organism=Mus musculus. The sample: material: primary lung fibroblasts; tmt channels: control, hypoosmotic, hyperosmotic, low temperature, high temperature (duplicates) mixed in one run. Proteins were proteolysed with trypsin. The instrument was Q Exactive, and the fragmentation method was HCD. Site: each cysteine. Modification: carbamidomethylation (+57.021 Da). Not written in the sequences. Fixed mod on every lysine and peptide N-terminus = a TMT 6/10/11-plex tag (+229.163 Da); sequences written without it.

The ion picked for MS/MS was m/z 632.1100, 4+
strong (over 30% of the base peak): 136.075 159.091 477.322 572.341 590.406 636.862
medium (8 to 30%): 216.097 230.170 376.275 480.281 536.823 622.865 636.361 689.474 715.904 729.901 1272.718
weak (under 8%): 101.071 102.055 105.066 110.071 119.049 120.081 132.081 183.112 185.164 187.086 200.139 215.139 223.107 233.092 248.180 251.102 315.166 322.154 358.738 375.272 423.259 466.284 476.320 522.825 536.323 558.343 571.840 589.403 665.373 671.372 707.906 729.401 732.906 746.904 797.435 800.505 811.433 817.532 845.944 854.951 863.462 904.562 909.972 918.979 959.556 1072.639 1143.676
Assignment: KEENLAEWYSQVITK
ID confidence: 99%
Modified residues: only the fixed ones
Calculated monoisotopic mass: 2524.4146 Da
Precursor error: -1.5 ppm
Backbone bonds with an ion: 13 of 14
Residues whose order the peaks leave open: K1-E2
Peak labels:
- 636.862: b7++
- 477.322: y2
- 136.075: imm Y
- 159.091: imm W
- 590.406: y3
- 572.341: b6++
- 729.901: b8++
- 376.275: y1
- 536.823: b5++
- 230.170: intact tag
- 480.281: b4++
- 689.474: y4
- 1272.718: b7
- 216.097: internal-SQ
- 845.944: b10-H2O++
- 811.433: b9++
- 101.071: imm Q
- 251.102: internal-YS
- 854.951: b10++
- 1143.676: b6
- 423.259: b3++
- 223.107: internal-YS-CO
- 233.092: internal-YS-H2O
- 1072.639: b5
- 102.055: imm E
- 800.505: y5-NH3
- 904.562: y6
- 959.556: b4
- 358.738: b2++
- 918.979: b11++
- 817.532: y5
- 215.139: internal-IT
- 909.972: b11-H2O++
- 315.166: internal-SQV